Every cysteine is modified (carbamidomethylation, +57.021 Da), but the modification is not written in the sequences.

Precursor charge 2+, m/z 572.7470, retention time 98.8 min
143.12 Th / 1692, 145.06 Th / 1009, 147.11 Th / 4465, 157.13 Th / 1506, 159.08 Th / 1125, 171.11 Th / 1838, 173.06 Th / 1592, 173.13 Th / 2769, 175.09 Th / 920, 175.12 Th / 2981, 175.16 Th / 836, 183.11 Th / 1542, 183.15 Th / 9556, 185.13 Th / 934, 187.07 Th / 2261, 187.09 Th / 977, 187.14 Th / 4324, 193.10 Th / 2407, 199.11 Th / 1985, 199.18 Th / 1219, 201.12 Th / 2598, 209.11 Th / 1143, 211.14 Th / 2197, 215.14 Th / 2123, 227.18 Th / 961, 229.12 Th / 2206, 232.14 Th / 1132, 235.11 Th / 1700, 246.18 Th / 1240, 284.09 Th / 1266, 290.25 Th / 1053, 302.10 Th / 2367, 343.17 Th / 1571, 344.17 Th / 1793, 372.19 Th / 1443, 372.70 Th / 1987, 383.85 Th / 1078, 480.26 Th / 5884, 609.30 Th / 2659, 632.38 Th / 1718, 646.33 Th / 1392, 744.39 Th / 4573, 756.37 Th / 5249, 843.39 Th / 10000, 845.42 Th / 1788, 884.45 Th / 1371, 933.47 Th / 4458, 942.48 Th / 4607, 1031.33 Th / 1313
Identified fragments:
y1 +R 175.12
y4 +SAF 480.26
y5 +E 609.30
y6 +F 756.37
y7 +S 843.39
b2 +DG 173.06
b3 +E 302.10
b3-18 284.09
a2 145.06
Suggested sequence: DGESFESAFR
Reliability: firm, 99%
Lower-ranked matches: none close
Formula: C49H69N13O19; Monoisotopic mass: 1143.4833 Da; Precursor error: -3.3 ppm; Matched intensity: 28%; Bonds covered: 6 of 9; Protein: Small ribosomal subunit protein bS21 (rpsU, Q6MR60); Location: 8-17

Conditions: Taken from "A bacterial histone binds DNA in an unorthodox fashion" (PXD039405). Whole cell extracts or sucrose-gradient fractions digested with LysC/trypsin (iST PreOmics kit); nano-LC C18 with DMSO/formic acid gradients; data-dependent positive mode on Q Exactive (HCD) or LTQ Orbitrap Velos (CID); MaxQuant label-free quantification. Experimental condition: organism: Bdellovibrio bacteriovorus; material: cells; extract: whole cell extract; method: Q Exactive, HCD, 120 min gradient. Proteolytic enzyme: trypsin. The data were collected using HCD fragmentation.